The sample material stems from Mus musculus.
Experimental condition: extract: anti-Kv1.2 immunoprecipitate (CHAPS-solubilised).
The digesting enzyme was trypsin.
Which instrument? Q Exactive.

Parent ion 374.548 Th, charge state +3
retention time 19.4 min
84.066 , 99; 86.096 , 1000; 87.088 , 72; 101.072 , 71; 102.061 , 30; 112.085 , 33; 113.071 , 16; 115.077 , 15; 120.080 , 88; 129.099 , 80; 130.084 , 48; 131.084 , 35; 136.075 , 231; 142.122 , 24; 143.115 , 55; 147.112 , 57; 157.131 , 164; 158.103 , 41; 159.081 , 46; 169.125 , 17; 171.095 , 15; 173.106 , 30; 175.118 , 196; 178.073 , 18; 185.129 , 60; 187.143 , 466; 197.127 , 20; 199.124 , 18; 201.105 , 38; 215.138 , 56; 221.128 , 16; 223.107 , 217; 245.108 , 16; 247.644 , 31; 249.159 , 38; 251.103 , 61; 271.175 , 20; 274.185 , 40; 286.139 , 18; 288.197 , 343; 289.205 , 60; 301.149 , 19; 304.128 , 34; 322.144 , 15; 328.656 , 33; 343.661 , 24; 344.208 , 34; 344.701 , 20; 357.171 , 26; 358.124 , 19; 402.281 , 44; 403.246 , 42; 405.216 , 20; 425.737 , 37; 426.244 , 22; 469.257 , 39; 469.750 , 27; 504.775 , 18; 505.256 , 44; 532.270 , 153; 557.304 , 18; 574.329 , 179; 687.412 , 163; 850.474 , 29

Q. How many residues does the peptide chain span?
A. It contains 9 residues.

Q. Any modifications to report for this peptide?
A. Yes. Modification(s): carbamidomethylation on D6.

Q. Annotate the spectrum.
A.
175.118,y1
274.185,y2
402.281,y3
574.329,y4
687.412,y5
344.208,y5^2
850.474,y6
425.737,y6^2
469.257,y7^2
504.775,y8^2
185.129,b2
557.304,y4-17
157.131,a2
223.107,int(SY-28)
251.103,int(SY)
286.139,int(LD(cam))
301.149,int(D(cam)K)
86.096,immonium L/I
112.085,immonium R-17
136.075,immonium Y

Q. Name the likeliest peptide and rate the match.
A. LASYLD(cam)KVR
ID confidence: highly likely, 90%
Close rivals: none

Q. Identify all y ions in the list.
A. y1, y2, y3, y4, y5, y6, y7 and y8.

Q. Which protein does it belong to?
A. Keratin, type I cytoskeletal 15 (Krt15, Q61414), residues 109 to 117 (shared; other genes: 7).

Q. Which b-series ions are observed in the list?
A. b2.